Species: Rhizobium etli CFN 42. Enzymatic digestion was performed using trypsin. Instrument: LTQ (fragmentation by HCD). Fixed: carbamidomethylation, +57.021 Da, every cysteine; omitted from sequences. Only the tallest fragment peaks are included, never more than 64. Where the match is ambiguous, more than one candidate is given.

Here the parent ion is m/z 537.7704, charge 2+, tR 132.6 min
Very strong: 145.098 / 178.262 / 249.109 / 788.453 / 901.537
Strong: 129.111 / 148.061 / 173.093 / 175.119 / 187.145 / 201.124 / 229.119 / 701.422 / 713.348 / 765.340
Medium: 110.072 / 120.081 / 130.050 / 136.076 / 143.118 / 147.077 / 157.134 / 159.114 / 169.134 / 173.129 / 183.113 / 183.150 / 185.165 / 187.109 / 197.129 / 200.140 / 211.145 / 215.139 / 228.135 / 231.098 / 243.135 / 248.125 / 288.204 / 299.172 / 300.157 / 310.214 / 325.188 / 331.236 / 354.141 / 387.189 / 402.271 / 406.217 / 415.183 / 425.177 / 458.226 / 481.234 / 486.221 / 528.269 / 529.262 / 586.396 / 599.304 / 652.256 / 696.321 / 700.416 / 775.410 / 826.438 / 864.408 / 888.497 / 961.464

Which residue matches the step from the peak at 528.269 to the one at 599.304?
Difference 71.035, in line with alanine (A) (residue mass 71.037).

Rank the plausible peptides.
LDADLANITQ[Deamidated]
Estimated confidence: near certain, 99%

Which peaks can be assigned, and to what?
y1 148.061, y2 249.109, b2 229.119, b3 300.157, b4 415.183, b5 528.269, b6 599.304, b7 713.348, b8 826.438, y1-H2O 130.050, y2-H2O 231.098, y4-H2O 458.226, b7-NH3 696.321, a2 201.124, a4 387.189, prec-NH3++ 529.262, LAN internal 299.172

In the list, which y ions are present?
y1 and y2.

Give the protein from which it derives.
Pseudoazurin (azuPf, Q2JYD7), residues 138 to 147.

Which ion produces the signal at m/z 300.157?
Assignment for m/z 300.157: b3, i.e. the first 3 residues (LDA), charge 1+.

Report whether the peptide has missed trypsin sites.
Count: 0.